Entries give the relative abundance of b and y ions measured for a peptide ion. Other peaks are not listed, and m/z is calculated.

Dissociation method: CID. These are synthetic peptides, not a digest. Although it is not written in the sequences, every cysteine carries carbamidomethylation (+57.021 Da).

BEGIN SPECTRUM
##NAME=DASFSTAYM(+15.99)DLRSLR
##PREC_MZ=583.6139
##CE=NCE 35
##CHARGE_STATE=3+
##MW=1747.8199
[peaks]
187.071 <5%> (b2+)
274.103 <6%> (b3+)
322.714 <7%> (y5++)
375.235 <4%> (y3+)
421.172 <3%> (b4+)
453.745 <3%> (y7++)
508.204 <4%> (b5+)
531.336 <1%> (y4+)
535.277 <11%> (y8++)
570.795 <9%> (y9++)
609.251 <2%> (b6+)
621.319 <15%> (y10++)
644.420 <6%> (y5+)
664.835 <73%> (y11++)
680.289 <3%> (b7+)
731.319 <1%> (b13++)
738.369 <57%> (y12++)
781.885 <100%> (y13++)
817.404 <1%> (y14++)
906.483 <17%> (y7+)
END SPECTRUM

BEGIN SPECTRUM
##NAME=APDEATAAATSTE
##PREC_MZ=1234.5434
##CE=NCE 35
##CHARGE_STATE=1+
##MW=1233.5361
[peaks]
413.167 <28%> (b4+)
484.204 <12%> (b5+)
579.262 <4%> (y6+)
585.251 <16%> (b6+)
650.299 <13%> (y7+)
656.289 <43%> (b7+)
727.326 <70%> (b8+)
751.347 <6%> (y8+)
798.363 <100%> (b9+)
822.384 <4%> (y9+)
899.411 <62%> (b10+)
951.427 <12%> (y10+)
986.443 <29%> (b11+)
1087.490 <26%> (b12+)
1163.506 <4%> (y12+)
END SPECTRUM

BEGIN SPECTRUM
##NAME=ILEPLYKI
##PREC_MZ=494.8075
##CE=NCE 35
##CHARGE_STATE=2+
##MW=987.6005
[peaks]
227.175 <57%> (b2+)
260.197 <8%> (y2+)
268.676 <2%> (y4++)
356.218 <35%> (b3+)
381.723 <5%> (y6++)
423.260 <7%> (y3+)
429.260 <18%> (b7++)
438.265 <7%> (y7++)
536.344 <2%> (y4+)
566.355 <3%> (b5+)
633.397 <97%> (y5+)
729.418 <22%> (b6+)
762.440 <100%> (y6+)
857.513 <14%> (b7+)
875.524 <10%> (y7+)
END SPECTRUM

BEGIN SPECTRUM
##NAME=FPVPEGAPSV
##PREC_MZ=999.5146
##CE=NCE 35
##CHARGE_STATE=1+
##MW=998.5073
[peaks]
302.171 <6%> (y3+)
344.197 <1%> (b3+)
373.208 <2%> (y4+)
570.292 <7%> (b5+)
627.314 <5%> (b6+)
656.325 <100%> (y7+)
698.351 <70%> (b7+)
755.393 <9%> (y8+)
795.404 <2%> (b8+)
852.446 <3%> (y9+)
882.436 <6%> (b9+)
END SPECTRUM

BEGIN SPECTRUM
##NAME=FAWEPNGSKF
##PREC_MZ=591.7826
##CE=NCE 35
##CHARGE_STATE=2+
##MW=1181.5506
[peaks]
166.086 <1%> (y1+)
219.113 <6%> (b2+)
276.642 <1%> (y5++)
294.181 <4%> (y2+)
325.169 <3%> (y6++)
381.213 <2%> (y3+)
405.192 <8%> (b3+)
438.235 <3%> (y4+)
482.730 <26%> (y8++)
509.243 <100%> (b9++)
518.248 <8%> (y9++)
534.235 <18%> (b4+)
552.278 <3%> (y5+)
631.287 <1%> (b5+)
649.330 <39%> (y6+)
745.330 <2%> (b6+)
778.373 <13%> (y7+)
889.384 <6%> (b8+)
964.452 <20%> (y8+)
1017.479 <33%> (b9+)
1035.489 <3%> (y9+)
END SPECTRUM

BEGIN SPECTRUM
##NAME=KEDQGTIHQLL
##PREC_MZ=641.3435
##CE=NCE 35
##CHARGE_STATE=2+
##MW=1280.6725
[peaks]
245.186 <2%> (y2+)
258.145 <1%> (b2+)
373.172 <18%> (b3+)
455.225 <11%> (b8++)
501.230 <5%> (b4+)
510.303 <34%> (y4+)
519.254 <97%> (b9++)
558.252 <6%> (b5+)
575.796 <100%> (b10++)
577.296 <2%> (y10++)
623.388 <18%> (y5+)
659.299 <3%> (b6+)
724.435 <2%> (y6+)
772.384 <17%> (b7+)
781.457 <6%> (y7+)
909.442 <38%> (b8+)
1024.542 <6%> (y9+)
1037.501 <5%> (b9+)
1153.585 <6%> (y10+)
END SPECTRUM

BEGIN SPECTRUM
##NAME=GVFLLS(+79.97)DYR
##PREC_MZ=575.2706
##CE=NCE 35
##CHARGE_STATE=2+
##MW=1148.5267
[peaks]
175.119 <8%> (y1+)
304.166 <30%> (b3+)
310.607 <3%> (y4++)
338.182 <33%> (y2+)
417.250 <29%> (b4+)
423.691 <16%> (y6++)
453.209 <12%> (y3+)
497.226 <100%> (y7++)
530.334 <55%> (b5+)
546.760 <6%> (y8++)
620.208 <56%> (y4+)
733.292 <53%> (y5+)
812.359 <15%> (b7+)
846.376 <28%> (y6+)
975.422 <4%> (b8+)
993.444 <12%> (y7+)
END SPECTRUM

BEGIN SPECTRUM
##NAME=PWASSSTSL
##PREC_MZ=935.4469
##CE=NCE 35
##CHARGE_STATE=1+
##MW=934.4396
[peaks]
284.139 <32%> (b2+)
355.176 <53%> (b3+)
407.214 <7%> (y4+)
442.208 <63%> (b4+)
494.246 <20%> (y5+)
529.241 <45%> (b5+)
581.278 <48%> (y6+)
616.273 <53%> (b6+)
652.315 <53%> (y7+)
717.320 <32%> (b7+)
804.352 <100%> (b8+)
838.394 <15%> (y8+)
END SPECTRUM

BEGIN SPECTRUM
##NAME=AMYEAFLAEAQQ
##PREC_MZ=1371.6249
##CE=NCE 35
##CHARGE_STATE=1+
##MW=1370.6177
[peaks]
546.252 <2%> (y5+)
566.228 <2%> (b5+)
659.336 <2%> (y6+)
713.296 <8%> (b6+)
806.404 <5%> (y7+)
826.380 <32%> (b7+)
877.441 <4%> (y8+)
897.417 <39%> (b8+)
1006.484 <2%> (y9+)
1026.460 <73%> (b9+)
1097.497 <100%> (b10+)
1169.547 <7%> (y10+)
1225.556 <53%> (b11+)
1300.588 <3%> (y11+)
END SPECTRUM

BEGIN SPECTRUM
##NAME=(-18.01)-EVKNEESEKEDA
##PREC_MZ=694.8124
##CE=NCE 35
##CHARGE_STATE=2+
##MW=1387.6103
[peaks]
334.124 <1%> (y3+)
339.203 <3%> (b3+)
356.169 <1%> (b6++)
453.246 <5%> (b4+)
462.219 <14%> (y4+)
528.254 <1%> (b9++)
582.288 <7%> (b5+)
589.762 <13%> (y10++)
591.262 <5%> (y5+)
592.775 <27%> (b10++)
650.289 <100%> (b11++)
678.294 <19%> (y6+)
711.331 <6%> (b6+)
798.363 <2%> (b7+)
807.337 <11%> (y7+)
927.405 <9%> (b8+)
936.379 <9%> (y8+)
1050.422 <14%> (y9+)
1055.500 <16%> (b9+)
1184.543 <2%> (b10+)
END SPECTRUM

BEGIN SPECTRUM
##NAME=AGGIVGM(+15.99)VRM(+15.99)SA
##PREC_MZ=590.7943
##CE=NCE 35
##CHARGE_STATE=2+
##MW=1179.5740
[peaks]
186.087 <2%> (b3+)
299.171 <27%> (b4+)
324.122 <5%> (y3+)
363.667 <2%> (y6++)
392.178 <2%> (y7++)
398.240 <29%> (b5+)
429.237 <1%> (b9++)
441.712 <6%> (y8++)
455.261 <5%> (b6+)
480.223 <35%> (y4+)
498.254 <12%> (y9++)
502.754 <19%> (b10++)
526.765 <21%> (y10++)
546.270 <37%> (b11++)
555.276 <9%> (y11++)
579.292 <19%> (y5+)
602.297 <7%> (b7+)
701.365 <19%> (b8+)
726.327 <11%> (y6+)
783.349 <100%> (y7+)
857.466 <10%> (b9+)
882.417 <68%> (y8+)
1004.502 <2%> (b10+)
END SPECTRUM

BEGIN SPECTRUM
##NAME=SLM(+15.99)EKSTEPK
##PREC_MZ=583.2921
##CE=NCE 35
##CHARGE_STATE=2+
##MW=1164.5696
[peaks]
201.123 <5%> (b2+)
244.166 <69%> (y2+)
303.152 <1%> (b5++)
348.159 <6%> (b3+)
373.208 <1%> (y3+)
474.256 <13%> (y4+)
477.201 <10%> (b4+)
483.234 <81%> (y8++)
510.239 <5%> (b9++)
539.776 <12%> (y9++)
561.288 <58%> (y5+)
605.296 <5%> (b5+)
689.383 <22%> (y6+)
692.328 <5%> (b6+)
793.376 <5%> (b7+)
818.425 <29%> (y7+)
922.419 <100%> (b8+)
965.461 <19%> (y8+)
1019.471 <3%> (b9+)
END SPECTRUM

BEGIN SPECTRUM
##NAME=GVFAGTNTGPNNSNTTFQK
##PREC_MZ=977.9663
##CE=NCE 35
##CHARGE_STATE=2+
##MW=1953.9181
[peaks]
304.166 <2%> (b3+)
375.203 <4%> (b4+)
422.240 <18%> (y3+)
432.224 <3%> (b5+)
523.287 <18%> (y4+)
533.272 <7%> (b6+)
624.335 <20%> (y5+)
647.315 <8%> (b7+)
738.378 <14%> (y6+)
748.362 <28%> (b8+)
762.358 <7%> (y14++)
790.869 <19%> (y15++)
805.384 <10%> (b9+)
825.410 <29%> (y7+)
826.387 <57%> (y16++)
899.921 <64%> (y17++)
902.437 <2%> (b10+)
939.453 <18%> (y8+)
1016.480 <5%> (b11+)
1053.496 <1%> (y9+)
1130.522 <11%> (b12+)
1150.549 <63%> (y10+)
1207.570 <100%> (y11+)
1217.555 <5%> (b13+)
1308.618 <52%> (y12+)
1331.597 <7%> (b14+)
1422.661 <24%> (y13+)
1432.645 <6%> (b15+)
1523.708 <8%> (y14+)
1533.693 <8%> (b16+)
1580.730 <14%> (y15+)
1651.767 <2%> (y16+)
1680.761 <5%> (b17+)
1808.820 <6%> (b18+)
END SPECTRUM